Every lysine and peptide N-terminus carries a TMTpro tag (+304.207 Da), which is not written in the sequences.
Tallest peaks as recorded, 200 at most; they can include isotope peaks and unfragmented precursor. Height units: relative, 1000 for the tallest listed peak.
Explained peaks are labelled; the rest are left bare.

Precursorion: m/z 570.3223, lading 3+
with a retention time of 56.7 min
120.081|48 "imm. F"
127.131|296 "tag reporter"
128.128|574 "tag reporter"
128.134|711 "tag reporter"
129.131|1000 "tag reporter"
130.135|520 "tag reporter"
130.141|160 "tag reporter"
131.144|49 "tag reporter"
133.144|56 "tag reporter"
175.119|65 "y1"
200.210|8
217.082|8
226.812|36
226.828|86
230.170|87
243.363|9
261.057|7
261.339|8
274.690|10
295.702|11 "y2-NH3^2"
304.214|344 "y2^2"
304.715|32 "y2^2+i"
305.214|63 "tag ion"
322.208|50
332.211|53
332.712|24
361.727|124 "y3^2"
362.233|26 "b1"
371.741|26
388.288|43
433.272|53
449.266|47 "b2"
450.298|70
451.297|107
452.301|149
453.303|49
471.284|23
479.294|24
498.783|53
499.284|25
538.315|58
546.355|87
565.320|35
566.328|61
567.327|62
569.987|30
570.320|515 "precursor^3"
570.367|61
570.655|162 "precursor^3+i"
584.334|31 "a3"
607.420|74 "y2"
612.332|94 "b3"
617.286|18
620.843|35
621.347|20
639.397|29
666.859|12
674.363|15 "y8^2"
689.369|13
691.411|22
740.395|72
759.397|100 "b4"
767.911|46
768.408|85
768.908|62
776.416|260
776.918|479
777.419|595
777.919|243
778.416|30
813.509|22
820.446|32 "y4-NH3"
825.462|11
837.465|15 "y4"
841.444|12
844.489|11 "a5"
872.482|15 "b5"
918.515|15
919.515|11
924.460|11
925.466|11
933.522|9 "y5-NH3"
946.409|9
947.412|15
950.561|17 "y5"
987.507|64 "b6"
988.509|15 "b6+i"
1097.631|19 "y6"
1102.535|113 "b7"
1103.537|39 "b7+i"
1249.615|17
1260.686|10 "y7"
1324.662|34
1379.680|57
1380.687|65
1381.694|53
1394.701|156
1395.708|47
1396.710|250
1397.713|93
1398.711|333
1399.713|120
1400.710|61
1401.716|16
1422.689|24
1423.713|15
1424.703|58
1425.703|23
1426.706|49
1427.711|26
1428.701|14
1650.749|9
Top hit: GSYFLDDKR - high
Elemental formula: C65[13C]14H123N15[15N]4O22; Precursor error: +0.6 ppm; Organism: Bdellovibrio bacteriovorus; Precursor neutral mass: 1707.945 Da

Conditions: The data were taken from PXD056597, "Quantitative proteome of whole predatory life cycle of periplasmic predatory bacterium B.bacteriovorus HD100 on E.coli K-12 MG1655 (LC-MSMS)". Origin (species): Bdellovibrio bacteriovorus HD100. The sample was digested using trypsin. Spectra were acquired on Orbitrap Fusion Lumos.